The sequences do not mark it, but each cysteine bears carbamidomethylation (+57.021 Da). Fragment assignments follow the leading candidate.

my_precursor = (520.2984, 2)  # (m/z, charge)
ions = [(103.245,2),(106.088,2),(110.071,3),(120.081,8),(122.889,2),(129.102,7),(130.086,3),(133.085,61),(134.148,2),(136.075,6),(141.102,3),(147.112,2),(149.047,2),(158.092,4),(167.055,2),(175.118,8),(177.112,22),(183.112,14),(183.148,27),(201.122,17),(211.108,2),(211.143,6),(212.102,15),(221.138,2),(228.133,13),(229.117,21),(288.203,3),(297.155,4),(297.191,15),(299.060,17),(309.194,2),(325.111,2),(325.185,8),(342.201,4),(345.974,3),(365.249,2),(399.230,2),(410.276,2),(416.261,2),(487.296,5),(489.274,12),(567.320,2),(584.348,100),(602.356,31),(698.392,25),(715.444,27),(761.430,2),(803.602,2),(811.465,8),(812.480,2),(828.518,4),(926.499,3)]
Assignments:
ion	m/z
y1	175.118
y2	288.203
y3	416.261
y4	487.296
y5	584.348
y6	698.392
y7	811.465
y8	926.499
b2	229.117
b3	342.201
y1-NH3	158.092
y3-NH3	399.230
y5-NH3	567.320
b2-H2O	211.108
a2	201.122
PAQ internal	297.155
LNP internal	325.185
Top candidate: LDLNPAQIR (prob. 99%)
Backbone bonds with an ion: 8 of 8; Residues the ladder does not order: none

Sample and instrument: Enzyme used for proteolysis: trypsin. The peptides were measured on Q Exactive. Fragments with a clear isotope pattern were recalculated as singly charged ions.